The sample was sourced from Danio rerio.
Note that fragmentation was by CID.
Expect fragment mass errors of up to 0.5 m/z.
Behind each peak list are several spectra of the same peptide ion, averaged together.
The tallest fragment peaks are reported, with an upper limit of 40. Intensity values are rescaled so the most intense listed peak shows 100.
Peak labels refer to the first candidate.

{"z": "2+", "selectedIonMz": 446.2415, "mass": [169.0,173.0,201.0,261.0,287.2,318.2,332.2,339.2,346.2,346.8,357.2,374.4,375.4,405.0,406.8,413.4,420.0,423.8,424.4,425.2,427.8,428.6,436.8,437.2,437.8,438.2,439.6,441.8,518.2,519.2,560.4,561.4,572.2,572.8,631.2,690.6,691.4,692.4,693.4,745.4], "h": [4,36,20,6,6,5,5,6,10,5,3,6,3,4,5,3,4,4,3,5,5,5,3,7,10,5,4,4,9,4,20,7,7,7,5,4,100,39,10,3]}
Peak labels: 374.4 is y3 +INK, 560.4 is y4 +W, 691.4 is y5 +M, 346.2 is y5^2+, 201.0 is b2 +SL, 332.2 is b3 +M, 518.2 is b4 +W, 631.2 is b5 +I, 745.4 is b6 +N, 357.2 is y3-NH3, 173.0 is a2, 519.2 is b4 isotope, 561.4 is y4 isotope, 692.4 is y5 isotope
Potential peptides:
* SLMWINK (0.98)
Modifications: none
Chemical formula: C41H66N10O10S
Monoisotopic mass: 890.4684 Da
Backbone bonds with an ion: 5 of 6